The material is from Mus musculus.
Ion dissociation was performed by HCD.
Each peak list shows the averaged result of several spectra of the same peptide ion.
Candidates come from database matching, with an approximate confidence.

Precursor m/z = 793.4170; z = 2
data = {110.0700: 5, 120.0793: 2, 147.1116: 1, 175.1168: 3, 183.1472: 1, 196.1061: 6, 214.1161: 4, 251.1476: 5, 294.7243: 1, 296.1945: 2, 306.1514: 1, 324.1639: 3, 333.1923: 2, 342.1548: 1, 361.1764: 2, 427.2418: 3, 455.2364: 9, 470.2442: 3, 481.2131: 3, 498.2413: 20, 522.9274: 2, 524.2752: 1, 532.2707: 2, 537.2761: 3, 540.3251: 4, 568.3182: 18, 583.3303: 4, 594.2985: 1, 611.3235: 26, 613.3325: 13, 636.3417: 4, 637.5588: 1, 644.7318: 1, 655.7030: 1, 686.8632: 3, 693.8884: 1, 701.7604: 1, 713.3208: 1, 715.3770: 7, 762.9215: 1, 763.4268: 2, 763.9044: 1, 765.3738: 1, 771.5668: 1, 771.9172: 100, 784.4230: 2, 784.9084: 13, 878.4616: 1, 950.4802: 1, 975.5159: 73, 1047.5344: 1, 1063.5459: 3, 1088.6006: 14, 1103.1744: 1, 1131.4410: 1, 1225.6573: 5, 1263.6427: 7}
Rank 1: SLC[+57.0215]HLVPPALGHER
Conf.: probable, 90%
Also possible: none
Modified residues: carbamidomethylation on C3 | Protein: Nesprin-2 (Syne2, Q6ZWQ0) | Organism: Mus musculus
Assignments:
m/z 110.07: immonium H
m/z 175.12: y1
m/z 251.15: internal HL
m/z 481.21: y4-NH3
m/z 498.24: y4
m/z 594.30: y5-NH3
m/z 611.32: y5
m/z 613.33: y11^2+
m/z 784.42: precursor-H2O^2+
m/z 784.91: precursor-NH3^2+
m/z 975.52: b9
m/z 1088.60: b10
m/z 1225.66: y11